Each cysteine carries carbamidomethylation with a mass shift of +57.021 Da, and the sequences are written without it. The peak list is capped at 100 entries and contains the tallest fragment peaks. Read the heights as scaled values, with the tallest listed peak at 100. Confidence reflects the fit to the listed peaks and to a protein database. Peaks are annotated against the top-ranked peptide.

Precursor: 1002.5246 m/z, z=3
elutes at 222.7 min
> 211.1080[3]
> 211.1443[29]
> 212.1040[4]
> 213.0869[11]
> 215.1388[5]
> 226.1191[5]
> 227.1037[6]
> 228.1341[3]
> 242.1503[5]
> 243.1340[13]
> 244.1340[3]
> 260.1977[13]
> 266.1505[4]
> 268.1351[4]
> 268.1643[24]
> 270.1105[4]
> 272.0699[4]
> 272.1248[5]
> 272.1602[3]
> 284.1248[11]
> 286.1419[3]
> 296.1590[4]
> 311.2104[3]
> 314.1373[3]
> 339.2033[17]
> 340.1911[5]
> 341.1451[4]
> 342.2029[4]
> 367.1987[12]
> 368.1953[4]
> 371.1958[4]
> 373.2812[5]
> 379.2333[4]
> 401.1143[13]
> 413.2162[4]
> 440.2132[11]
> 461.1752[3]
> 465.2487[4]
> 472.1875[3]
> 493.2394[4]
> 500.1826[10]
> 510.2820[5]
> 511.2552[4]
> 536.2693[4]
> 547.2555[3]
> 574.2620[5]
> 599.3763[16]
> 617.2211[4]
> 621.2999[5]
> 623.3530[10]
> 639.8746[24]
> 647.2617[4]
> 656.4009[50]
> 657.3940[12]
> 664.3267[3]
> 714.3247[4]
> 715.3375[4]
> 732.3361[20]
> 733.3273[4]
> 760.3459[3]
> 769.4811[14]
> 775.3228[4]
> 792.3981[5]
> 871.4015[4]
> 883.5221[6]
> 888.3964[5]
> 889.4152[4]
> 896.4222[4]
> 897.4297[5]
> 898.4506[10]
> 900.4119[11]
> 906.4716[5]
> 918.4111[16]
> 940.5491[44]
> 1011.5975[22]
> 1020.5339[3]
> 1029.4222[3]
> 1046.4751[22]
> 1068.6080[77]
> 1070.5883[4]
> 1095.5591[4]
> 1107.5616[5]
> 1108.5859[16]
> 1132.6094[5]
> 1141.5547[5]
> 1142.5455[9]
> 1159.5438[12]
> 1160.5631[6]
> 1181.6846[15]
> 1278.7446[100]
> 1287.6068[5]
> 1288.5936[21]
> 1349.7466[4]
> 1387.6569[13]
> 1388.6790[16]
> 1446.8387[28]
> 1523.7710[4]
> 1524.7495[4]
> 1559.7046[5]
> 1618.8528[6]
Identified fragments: 211.1443 (PL internal), 213.0869 (DP internal), 215.1388 (LE-CO internal), 227.1037 (PE internal), 228.1341 (NL internal), 242.1503 (QL internal), 243.1340 (LE internal), 260.1977 (y_2+), 266.1505 (PAP internal), 268.1643 (PLG internal), 270.1105 (GDP internal), 272.1248 (VGD internal), 272.1602 (b_3+), 284.1248 (DPA internal), 286.1419 (EVG internal), 339.2033 (APLG internal), 341.1451 (GDPA internal), 342.2029 (LEV internal), 371.1958 (QLE internal), 373.2812 (y_3+), 379.2333 (PAPL internal), 547.2555 (b_6+), 599.3763 (y_5+), 639.8746 (y_13++), 656.4009 (y_6+), 714.3247 (b_8-H2O+), 732.3361 (b_8+), 769.4811 (y_7+), 883.5221 (y_8+), 900.4119 (b_9-H2O+), 918.4111 (b_9+), 940.5491 (y_9+), 1011.5975 (y_10+), 1046.4751 (b_10+), 1068.6080 (y_11+), 1095.5591 (b_11-CH4SO+), 1141.5547 (b_11-H2O+), 1142.5455 (b_11-NH3+), 1159.5438 (b_11+), 1181.6846 (y_12+), 1278.7446 (y_13+), 1288.5936 (b_12+), 1387.6569 (b_13+), 1446.8387 (y_15+), 1559.7046 (b_15+), 1618.8528 (y_17+)
Likeliest peptide: SALGAM(+15.99)GQWQLEVGDPAPLGAGNLGPELIK
Assignment confidence: near certain
Formula: C133H213N35O42S | Monoisotopic mass: 3004.5328 Da | Mass error: +6.4 ppm | Organism: Homo sapiens | Order not shown by the fragments: S1-L3, G4-M6, G7-Q8, G14-D15, P16-A17, P26-E27, I29-K30

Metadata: Organism: Homo sapiens. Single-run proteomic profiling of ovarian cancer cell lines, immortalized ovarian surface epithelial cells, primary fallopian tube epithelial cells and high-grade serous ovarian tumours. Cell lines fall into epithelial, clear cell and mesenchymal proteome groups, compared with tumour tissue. The digestion used trypsin. Peptides were fragmented with HCD.